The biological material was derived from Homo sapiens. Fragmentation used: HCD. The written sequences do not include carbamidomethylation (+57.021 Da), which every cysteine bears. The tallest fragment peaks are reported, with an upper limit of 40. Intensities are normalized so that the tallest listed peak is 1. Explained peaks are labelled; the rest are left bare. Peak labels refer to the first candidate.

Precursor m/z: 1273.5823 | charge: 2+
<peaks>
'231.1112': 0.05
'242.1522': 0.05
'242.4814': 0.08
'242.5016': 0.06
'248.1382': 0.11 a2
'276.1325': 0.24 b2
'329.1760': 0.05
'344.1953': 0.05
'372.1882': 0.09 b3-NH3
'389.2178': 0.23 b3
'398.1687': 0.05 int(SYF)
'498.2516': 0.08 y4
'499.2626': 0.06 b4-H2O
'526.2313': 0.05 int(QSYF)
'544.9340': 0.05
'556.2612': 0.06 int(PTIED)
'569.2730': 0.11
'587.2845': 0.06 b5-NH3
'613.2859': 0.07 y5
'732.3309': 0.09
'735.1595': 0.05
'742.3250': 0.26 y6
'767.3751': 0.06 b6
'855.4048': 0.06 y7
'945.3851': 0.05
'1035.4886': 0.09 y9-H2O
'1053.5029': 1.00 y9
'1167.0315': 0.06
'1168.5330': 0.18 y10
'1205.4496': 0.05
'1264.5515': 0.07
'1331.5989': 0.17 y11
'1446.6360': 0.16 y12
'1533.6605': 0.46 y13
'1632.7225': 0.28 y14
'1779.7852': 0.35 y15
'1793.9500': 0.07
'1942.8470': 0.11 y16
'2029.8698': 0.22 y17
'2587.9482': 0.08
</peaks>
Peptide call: QFIQSYFVSDYDPTIEDSYTK (prob. 99%)
Modifications: none
Chemical formula: C117H164N24O40
Precursor error: -1.4 ppm
Matched intensity: 82%
Residues the ladder does not order: Q1-F2, P13-T14, S18-K21